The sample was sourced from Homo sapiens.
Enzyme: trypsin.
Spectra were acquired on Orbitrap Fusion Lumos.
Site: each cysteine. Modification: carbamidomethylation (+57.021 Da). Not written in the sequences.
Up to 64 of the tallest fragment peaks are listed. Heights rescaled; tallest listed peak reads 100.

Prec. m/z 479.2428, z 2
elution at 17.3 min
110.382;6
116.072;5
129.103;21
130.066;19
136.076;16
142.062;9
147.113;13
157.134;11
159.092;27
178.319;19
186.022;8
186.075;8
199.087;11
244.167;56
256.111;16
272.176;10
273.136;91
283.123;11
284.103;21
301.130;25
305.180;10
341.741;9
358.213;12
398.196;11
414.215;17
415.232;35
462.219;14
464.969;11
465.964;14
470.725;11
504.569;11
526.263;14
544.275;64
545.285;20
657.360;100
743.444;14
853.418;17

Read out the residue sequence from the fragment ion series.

The precursor appears at m/z 479.2428 with charge 2+; its neutral mass is 956.471 Da.

y series, read from the C-terminus, beginning at water plus a proton (19.018):
y1 147.113: +128.095 = K
y2 244.167: +97.054 = P
y3 358.213: +114.046 = N
y4 415.232: +57.019 = G
y5 544.275: +129.043 = E
y6 657.360: +113.085 = L/I
What is left from the last y ion to MH+: 300.12 = maybe H + Y, or N + W; order not shown

b series read N-terminus first; origin at a proton (1.007):
b2 301.130: +300.123 = maybe H + Y, or N + W; order not shown
b3 414.215: +113.085 = L/I

What the steps support is <300.123>LEGNPK; they leave the rest open. Read L as L or I.

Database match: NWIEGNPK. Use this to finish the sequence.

Gap 300.123 -> NW (300.122)
Peptide mass: 956.472 Da (calculated).

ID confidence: 99%
Annotated peaks: 129.103 y1-H2O+, 147.113 y1+, 159.092 imm W, 244.167 y2+, 273.136 a2+, 283.123 b2-H2O+, 284.103 b2-NH3+, 301.130 b2+, 358.213 y3+, 414.215 b3+, 415.232 y4+, 526.263 y5-H2O+, 544.275 y5+, 657.360 y6+